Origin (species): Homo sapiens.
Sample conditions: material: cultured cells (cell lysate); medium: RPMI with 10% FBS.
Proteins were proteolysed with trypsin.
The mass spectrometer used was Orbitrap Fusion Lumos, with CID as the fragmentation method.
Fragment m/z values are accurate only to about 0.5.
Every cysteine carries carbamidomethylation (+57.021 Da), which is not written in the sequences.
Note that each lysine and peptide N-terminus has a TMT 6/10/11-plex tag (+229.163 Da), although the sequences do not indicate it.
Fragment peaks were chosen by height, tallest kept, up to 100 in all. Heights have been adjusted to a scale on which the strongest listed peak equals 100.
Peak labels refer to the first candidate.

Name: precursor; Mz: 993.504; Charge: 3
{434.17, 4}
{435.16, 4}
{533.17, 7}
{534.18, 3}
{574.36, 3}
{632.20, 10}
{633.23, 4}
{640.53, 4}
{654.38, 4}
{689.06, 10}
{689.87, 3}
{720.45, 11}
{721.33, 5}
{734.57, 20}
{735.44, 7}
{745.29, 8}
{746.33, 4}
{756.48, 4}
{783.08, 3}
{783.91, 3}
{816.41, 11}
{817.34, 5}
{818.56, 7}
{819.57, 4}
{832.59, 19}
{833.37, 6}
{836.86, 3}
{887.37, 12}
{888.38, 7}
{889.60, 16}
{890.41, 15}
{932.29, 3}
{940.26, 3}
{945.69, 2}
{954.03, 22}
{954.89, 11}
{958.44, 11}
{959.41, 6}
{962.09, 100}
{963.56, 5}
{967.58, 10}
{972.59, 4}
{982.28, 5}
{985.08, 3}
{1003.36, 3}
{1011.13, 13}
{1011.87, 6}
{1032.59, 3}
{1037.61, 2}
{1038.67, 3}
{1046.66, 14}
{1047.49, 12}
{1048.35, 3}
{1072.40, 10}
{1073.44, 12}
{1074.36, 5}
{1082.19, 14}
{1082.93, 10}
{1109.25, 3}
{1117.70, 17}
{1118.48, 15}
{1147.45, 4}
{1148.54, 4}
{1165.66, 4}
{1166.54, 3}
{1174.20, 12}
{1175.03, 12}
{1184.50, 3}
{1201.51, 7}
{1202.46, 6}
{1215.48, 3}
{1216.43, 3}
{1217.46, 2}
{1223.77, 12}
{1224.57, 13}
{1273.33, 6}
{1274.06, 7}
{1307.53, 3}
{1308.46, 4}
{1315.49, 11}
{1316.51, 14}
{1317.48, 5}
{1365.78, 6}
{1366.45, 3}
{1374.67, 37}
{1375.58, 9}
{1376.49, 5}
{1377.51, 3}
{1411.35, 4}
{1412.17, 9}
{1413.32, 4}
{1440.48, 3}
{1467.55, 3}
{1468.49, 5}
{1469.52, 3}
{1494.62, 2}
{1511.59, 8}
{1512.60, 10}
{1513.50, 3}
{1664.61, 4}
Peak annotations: 434.17 (y(4)); 533.17 (y(5) +V); 632.20 (y(6) +V); 745.29 (y(7) +L); 816.41 (y(8) +A); 887.37 (y(9) +A); 958.44 (y(10) +A); 1072.40 (y(11) +N); 1201.51 (y(12) +E); 1315.49 (y(13) +N); 1511.59 (y(15) +PV); 756.48 (y(15)^2+); 1147.45 (b(8)); 1467.55 (b(10) +CC); 734.57 (b(10)^2+); 832.59 (b(12)^2+ +PV); 889.60 (b(13)^2+ +N); 954.03 (b(14)^2+ +E); 1011.13 (b(15)^2+ +N); 1046.66 (b(16)^2+ +A); 1082.19 (b(17)^2+ +A); 1117.70 (b(18)^2+ +A); 1174.20 (b(19)^2+ +L); 1223.77 (b(20)^2+ +V); 1316.51 (b(22)^2+ +VS); 1374.67 (b(23)^2+ +D); 1073.44 (b(17)-17^2+ or b(17)-18^2+); 534.18 (y(5) isotope); 633.23 (y(6) isotope); 746.33 (y(7) isotope); 817.34 (y(8) isotope); 888.38 (y(9) isotope); 959.41 (y(10) isotope); 1202.46 (y(12) isotope)
Suggested sequence: TVRPFSMVCCPVNENAAALVVSDGR (99%)
Elemental formula: C123[13C]4H209N36[15N]O39S3
Calculated mass: 2977.4775 Da
Cleavages seen: 14 of 24
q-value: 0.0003
Organism: Homo sapiens
Observed mass: 2977.490 Da
Residues the ladder does not order: T1-V8, P11-V12, G24-R25